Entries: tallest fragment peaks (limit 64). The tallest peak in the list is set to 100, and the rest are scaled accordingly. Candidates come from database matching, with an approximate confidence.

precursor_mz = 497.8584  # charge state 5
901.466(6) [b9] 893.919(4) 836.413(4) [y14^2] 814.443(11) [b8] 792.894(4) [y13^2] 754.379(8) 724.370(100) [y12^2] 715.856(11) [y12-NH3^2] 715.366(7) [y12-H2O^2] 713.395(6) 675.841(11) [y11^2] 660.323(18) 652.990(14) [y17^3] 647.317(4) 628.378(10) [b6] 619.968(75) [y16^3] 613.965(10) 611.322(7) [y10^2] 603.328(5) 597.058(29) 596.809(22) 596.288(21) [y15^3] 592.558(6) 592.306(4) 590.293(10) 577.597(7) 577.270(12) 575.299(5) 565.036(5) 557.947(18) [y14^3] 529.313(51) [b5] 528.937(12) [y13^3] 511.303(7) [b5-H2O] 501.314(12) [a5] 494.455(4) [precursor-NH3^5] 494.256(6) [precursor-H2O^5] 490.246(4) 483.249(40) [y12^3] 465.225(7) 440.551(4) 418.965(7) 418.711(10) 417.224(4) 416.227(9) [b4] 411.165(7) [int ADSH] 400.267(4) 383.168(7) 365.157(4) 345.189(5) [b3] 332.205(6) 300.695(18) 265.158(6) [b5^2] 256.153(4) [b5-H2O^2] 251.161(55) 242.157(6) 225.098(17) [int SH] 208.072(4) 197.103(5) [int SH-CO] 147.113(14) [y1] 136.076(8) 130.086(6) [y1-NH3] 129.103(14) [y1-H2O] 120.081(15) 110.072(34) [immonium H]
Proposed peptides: {"TSRALVADSHPESERISMRQSK": "99%"}
Mods: none
Formula: C101H173N35O36S
Monoisotopic mass: 2484.2503 Da
Precursor error: +2.1 ppm
Explained intensity: 63%
Bonds covered: 11 of 21
From protein: Spectrin beta chain, non-erythrocytic 1 (SPTBN1, Q01082)
Protein's organism: Homo sapiens
Stretches of unproven order: T1-R3, S13-S21

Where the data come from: Source organism: Homo sapiens. Recorded for this sample: method: Q Exactive, LC-MS/MS. enzyme=trypsin. Tandem mass spectra were obtained by HCD.